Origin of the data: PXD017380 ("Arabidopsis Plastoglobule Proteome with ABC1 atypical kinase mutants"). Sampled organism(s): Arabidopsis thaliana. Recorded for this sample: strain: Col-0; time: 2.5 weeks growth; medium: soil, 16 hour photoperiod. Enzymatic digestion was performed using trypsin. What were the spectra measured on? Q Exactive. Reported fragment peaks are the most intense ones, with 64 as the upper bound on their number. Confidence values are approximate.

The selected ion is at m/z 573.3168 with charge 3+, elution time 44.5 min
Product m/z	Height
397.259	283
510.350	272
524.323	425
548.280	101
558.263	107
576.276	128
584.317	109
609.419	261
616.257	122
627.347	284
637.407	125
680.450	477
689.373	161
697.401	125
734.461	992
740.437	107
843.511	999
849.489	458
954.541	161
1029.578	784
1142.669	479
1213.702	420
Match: YGGVGAAIE[Carbamidomethyl]YAVLHLK [40%]
Measured neutral mass: 1716.929 Da
Assigned peaks:
- 397.26: y3
- 510.35: y4
- 558.26: b7-H2O
- 576.28: b7
- 609.42: y5
- 680.45: y6
- 689.37: b8
- 740.44: y14-H2O++
- 843.51: y7
- 1029.58: y8
- 1142.67: y9
- 1213.70: y10